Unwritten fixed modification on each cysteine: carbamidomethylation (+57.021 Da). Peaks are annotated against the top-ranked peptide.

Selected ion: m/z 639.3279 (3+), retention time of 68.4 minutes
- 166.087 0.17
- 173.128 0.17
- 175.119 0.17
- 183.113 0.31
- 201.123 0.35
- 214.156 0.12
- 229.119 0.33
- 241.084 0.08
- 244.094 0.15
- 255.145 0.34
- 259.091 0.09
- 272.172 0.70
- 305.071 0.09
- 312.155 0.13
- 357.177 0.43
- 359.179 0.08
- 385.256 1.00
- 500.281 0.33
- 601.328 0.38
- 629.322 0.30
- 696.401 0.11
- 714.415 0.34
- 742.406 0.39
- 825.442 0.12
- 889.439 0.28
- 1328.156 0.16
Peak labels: y3+ 385.26, y2+ 272.17, b3+ 357.18, y6+ 742.41, a2+ 201.12, y2-NH3+ 255.15, y4+ 500.28, b2+ 229.12, y5+ 629.32, y7+ 889.44, y1+ 175.12, internal DQ 244.09, y7-CH4SO+ 825.44, internal EE 259.09, internal EE-H2O 241.08
Assignment: LDQITVEEVM[Oxidation]LT[Formyl]DIPR, leaning, 70% / LDQIT[Formyl]VEEVM[Oxidation]LTDIPR, doubtful, 15%
From protein: Cyclic di-AMP receptor B (darB, O31698)
Position in protein: 81-96
Species: Bacillus subtilis
Neutral mass: 1914.962 Da

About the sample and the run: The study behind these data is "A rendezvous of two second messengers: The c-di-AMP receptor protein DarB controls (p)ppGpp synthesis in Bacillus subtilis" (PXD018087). The sample material stems from Bacillus subtilis subsp. subtilis str. 168. Sample details: strain: 168; material: affinity pull-down eluate; extract: SDS-PAGE gel band, in-gel trypsin digest. Protein cleavage by trypsin. How were the ions fragmented? By HCD.